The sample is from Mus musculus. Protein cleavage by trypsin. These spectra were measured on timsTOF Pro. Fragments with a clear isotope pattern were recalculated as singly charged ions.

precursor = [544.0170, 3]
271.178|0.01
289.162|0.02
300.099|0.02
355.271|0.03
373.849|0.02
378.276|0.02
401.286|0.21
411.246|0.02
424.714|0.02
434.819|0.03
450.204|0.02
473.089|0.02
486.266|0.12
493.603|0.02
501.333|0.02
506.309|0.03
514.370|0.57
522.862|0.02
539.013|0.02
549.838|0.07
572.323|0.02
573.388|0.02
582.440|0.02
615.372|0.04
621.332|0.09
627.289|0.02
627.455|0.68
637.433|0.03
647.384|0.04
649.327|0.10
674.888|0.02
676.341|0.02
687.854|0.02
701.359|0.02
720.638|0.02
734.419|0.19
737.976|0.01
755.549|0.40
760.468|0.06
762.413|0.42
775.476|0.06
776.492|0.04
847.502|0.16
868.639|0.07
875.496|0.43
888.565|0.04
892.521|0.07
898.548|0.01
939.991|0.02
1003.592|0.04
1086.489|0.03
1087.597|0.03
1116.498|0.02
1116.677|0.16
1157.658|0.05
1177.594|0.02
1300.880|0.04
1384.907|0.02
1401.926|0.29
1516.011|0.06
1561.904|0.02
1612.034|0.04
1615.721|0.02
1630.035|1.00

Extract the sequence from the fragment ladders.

A neutral mass of 1629.029 Da follows from the precursor at m/z 544.0170 with charge 3+.

y series (read from the C-terminus; start 19.018, water plus a proton):
y? 401.286: +382.268 = an unread stretch
y? 514.370: +113.084 = L/I
y? 627.455: +113.085 = L/I
y? 755.549: +128.094 = K
y? 868.639: +113.090 = L/I
y? 1300.880: +432.241 = an unread stretch
y? 1401.926: +101.046 = T
Remaining mass between the last y ion and MH+: 228.11 = maybe D + L/I, or E + V, or M + P; order not shown

b series read N-terminus first; origin at a proton (1.007):
b? 486.266: +485.259 = an unread stretch
b? 649.327: +163.061 = Y
b? 762.413: +113.086 = L/I
b? 875.496: +113.083 = L/I
b? 1003.592: +128.096 = K
b? 1116.677: +113.085 = L/I

Between the cleavages of b 486.266 and y 1300.880, by the precursor mass: 156.10 = R

So far the sequence reads (228.11 Da)TRYLLKLL(382.268 Da), with masses in place of the unread parts. L is written for L/I.

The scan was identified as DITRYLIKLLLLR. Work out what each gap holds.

- DI: calculated 228.111, observed 228.11
- LLR: calculated 382.269, observed 382.268
The peptide's calculated mass is 1629.034 Da.

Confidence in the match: almost certain
Annotation: 271.18 y2-NH3; 355.27 internal LIK; 378.28 y6^2; 401.29 y3; 434.82 y7^2; 486.27 b4; 514.37 y4; 549.84 b9-H2O^2; 621.33 a5; 627.46 y5; 649.33 b5; 734.42 a6; 755.55 y6; 762.41 b6; 847.50 a7; 868.64 y7; 875.50 b7; 1003.59 b8; 1116.68 b9; 1300.88 y10; 1384.91 y11-NH3; 1401.93 y11; 1630.04 p